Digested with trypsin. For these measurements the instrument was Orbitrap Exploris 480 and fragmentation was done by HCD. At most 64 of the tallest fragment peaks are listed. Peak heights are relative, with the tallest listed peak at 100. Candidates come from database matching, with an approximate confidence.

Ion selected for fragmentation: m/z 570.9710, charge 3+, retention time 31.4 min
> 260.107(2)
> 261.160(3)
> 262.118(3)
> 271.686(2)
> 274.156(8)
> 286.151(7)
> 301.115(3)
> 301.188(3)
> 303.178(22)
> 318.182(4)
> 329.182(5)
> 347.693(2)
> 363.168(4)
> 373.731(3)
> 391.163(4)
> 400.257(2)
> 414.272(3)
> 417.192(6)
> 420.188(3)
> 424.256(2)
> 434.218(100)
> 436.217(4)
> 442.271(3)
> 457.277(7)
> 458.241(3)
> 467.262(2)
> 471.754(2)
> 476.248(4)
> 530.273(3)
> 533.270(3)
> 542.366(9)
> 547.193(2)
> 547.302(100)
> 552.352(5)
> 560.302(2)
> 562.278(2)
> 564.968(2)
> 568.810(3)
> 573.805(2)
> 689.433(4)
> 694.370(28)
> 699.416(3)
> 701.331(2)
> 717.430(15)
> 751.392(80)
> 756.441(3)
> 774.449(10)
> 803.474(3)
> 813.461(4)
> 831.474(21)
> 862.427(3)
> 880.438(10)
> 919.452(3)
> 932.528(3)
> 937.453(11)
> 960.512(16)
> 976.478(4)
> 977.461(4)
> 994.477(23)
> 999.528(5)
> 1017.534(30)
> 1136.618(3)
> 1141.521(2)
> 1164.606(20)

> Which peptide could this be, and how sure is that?
KLGTGLFGGEGFIMQR
Probability: 99%

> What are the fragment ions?
260.11 = int MQ; 261.16 = int LF; 262.12 = int FGG; 274.16 = y4++; 286.15 = y2-NH3; 301.12 = int GGEG; 303.18 = y2; 318.18 = int GLF; 329.18 = int LGTG; 347.69 = y5++; 391.16 = int FGGE; 400.26 = b4; 417.19 = y3-NH3; 434.22 = y3; 457.28 = b5; 471.75 = b10-H2O++; 530.27 = y4-NH3; 547.30 = y4; 552.35 = b6-H2O; 562.28 = y10-H2O++; 564.97 = precursor-H2O+++; 573.81 = b12-H2O++; 689.43 = a7; 694.37 = y5; 699.42 = b7-H2O; 717.43 = b7; 751.39 = y6; 756.44 = b8-H2O; 774.45 = b8; 803.47 = a9; 813.46 = b9-H2O; 831.47 = b9; 862.43 = y7-H2O; 880.44 = y7; 919.45 = y8-H2O; 937.45 = y8; 960.51 = b10; 976.48 = y9-H2O; 977.46 = y9-NH3; 994.48 = y9; 999.53 = b11-H2O; 1017.53 = b11; 1136.62 = a12; 1164.61 = b12

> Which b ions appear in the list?
b4, b5, b7, b8, b9, b10, b11 and b12.